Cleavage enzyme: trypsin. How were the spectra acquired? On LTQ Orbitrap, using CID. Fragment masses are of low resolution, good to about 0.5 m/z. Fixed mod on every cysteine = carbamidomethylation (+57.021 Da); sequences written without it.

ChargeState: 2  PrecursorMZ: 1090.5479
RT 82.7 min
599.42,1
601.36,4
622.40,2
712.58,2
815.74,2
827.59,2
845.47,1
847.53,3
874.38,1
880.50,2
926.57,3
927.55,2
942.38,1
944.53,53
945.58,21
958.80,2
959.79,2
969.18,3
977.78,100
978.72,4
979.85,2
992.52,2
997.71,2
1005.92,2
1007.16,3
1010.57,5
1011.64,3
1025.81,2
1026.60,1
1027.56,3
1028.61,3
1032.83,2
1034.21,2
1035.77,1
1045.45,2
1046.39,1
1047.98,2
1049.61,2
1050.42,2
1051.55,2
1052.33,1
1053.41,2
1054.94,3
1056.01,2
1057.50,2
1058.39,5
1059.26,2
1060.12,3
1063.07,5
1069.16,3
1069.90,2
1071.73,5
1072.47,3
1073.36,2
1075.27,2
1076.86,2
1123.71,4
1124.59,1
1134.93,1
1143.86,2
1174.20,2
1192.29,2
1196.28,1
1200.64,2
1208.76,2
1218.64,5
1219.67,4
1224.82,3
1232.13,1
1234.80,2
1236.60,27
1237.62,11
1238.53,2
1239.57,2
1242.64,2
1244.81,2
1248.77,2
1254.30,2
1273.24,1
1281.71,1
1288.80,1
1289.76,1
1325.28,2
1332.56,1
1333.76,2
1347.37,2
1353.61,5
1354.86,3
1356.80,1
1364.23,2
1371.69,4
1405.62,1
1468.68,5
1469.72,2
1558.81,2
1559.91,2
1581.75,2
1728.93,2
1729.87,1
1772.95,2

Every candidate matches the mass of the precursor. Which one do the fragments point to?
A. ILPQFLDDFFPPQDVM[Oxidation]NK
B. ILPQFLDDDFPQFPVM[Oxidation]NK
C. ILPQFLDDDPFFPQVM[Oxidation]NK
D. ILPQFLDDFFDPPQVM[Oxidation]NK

Candidate A: ILPQFLDDFFPPQDVM[Oxidation]NK.

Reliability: strong, 90%
Peak identities: y5 622.40; y7 847.53; y8 944.53; y11 1353.61; y12 1468.68; y13 1581.75; y14 1728.93; y16^2 977.78; b7 827.59; b10 1236.60; b13 1558.81; b15 1772.95; b9-NH3 1072.47; b10-H2O 1218.64; a10 1208.76; y8+i 945.58; b9-NH3+i 1073.36; b10+i 1237.62; y12+i 1469.72; b13+i 1559.91; y14+i 1729.87